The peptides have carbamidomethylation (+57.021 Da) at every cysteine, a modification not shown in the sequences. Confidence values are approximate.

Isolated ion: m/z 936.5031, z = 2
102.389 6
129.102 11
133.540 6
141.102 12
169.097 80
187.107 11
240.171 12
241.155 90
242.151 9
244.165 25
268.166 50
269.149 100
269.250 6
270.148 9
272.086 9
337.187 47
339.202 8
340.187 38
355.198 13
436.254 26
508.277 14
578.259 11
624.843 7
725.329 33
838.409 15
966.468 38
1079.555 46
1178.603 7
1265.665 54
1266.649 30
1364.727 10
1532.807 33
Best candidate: [Delta:H(2)C(2)]-ELAPAVSVLQLFCSSPK
Match confidence: 90%
Monoisotopic mass: 1870.9863 Da; Mass error: +2.9 ppm; Share of listed intensity explained: 81%; Bonds covered: 10 of 16; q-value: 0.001; Precursor neutral mass: 1870.992 Da; Residues the ladder does not order: E1-L2, P4-A5, S7-V8, C13-S15, P16-K17
Interpreted peaks: b2 at 269.15 | a2 at 241.16 | int(AP) at 169.10 | y11 at 1265.67 | int(PAV) at 268.17 | y9 at 1079.56 | b3 at 340.19 | y8 at 966.47 | y6 at 725.33 | y14 at 1532.81 | y2 at 244.17 | y7 at 838.41 | b5 at 508.28 | int(PAVS) at 355.20 | int(AP-CO) at 141.10 | y5 at 578.26 | int(VS) at 187.11 | y1-H2O at 129.10 | y12 at 1364.73 | int(LQ) at 242.15 | int(APAV) at 339.20

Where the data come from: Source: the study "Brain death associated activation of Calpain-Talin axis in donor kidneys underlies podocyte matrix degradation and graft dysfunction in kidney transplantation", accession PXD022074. Material from Homo sapiens was analysed. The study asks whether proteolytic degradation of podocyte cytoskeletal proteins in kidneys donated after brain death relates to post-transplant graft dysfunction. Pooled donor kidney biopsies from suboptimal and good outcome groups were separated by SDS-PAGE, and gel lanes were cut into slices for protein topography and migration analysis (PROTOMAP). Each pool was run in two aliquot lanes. The sample: run type: fraction series; material: kidney cortex biopsy, pooled; fraction: gel slice 08. The enzyme used for digestion was trypsin. The instrument used was Q Exactive HF.